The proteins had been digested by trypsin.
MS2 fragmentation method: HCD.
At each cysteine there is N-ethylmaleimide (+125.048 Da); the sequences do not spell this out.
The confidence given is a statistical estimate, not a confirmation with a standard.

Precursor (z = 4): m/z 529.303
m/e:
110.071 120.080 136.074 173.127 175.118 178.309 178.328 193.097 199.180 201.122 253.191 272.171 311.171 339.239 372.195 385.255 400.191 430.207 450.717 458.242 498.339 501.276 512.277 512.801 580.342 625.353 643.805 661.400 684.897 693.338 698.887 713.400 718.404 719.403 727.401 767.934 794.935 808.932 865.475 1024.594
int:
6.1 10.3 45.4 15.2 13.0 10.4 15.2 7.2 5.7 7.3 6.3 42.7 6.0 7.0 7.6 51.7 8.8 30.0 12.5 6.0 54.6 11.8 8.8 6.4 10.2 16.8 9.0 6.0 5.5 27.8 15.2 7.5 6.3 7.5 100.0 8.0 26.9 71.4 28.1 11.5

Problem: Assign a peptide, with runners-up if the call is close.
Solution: KPLPGSPPLHPAGFGYLIPR
Confidence: firm

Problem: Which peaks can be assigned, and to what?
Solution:
110.071  H immonium
120.080  F immonium
136.074  Y immonium
175.118  y1
272.171  y2
339.239  b3
385.255  y3
430.207  int. PAGFG
498.339  y4
512.801  b10 2+
580.342  b6
625.353  b13 2+
661.400  y5
698.887  b14 2+
718.404  b15-H2O 2+
719.403  y13 2+
727.401  b15 2+
767.934  y14 2+
808.932  b16 2+
865.475  b17 2+
1024.594  b10